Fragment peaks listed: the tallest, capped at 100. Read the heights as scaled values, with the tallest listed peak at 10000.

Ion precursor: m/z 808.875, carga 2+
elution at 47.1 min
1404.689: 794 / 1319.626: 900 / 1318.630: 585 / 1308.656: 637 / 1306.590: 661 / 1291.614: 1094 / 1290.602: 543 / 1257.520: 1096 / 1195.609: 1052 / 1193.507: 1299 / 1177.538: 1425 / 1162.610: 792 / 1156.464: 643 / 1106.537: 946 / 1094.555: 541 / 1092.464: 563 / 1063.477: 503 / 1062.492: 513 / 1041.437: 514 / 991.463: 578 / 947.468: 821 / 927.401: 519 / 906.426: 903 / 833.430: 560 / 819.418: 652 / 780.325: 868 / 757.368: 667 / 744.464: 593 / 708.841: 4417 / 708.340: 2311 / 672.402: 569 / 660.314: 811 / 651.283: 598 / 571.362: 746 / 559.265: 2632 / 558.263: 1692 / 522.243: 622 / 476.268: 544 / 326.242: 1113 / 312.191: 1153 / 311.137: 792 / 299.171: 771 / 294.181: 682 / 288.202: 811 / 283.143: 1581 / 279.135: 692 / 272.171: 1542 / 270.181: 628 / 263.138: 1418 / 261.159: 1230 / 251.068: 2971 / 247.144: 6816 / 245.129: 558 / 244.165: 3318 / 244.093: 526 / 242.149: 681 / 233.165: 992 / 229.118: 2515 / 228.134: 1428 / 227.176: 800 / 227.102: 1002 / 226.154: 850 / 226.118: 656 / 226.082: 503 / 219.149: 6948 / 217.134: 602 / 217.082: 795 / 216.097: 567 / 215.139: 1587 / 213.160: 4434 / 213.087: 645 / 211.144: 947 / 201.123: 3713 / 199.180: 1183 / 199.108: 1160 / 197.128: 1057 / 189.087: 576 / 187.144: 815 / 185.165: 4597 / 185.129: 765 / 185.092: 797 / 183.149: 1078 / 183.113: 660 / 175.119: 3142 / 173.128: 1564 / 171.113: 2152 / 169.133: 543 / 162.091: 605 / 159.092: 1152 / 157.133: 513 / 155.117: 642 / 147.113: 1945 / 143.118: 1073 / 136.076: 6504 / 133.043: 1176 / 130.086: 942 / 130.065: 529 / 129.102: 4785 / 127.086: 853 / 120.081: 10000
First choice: VFITDNFEEM[Oxidation]MPK
Confidence: 50%
Close rivals: VFITDNFEEMM[Oxidation]PK (45%)
Fragment ions for the leading candidate:
mz,ion
120.081,imm F
129.102,y1-H2O
130.086,y1-NH3
147.113,y1
219.149,a2
226.154,y2-H2O
244.165,y2
247.144,b2
522.243,y4
651.283,y5
780.325,y6
927.401,y7
1041.437,y8
1092.464,y9-CH4SO
1156.464,y9
1193.507,y10-CH4SO
1257.520,y10
1306.590,y11-CH4SO

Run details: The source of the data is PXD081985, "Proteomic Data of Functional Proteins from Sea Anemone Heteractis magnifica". Sample conditions: organism: Heteractis magnifica; material: tentacle tissue. Protein cleavage by trypsin. Spectra were acquired by HCD fragmentation; the instrument was Q Exactive.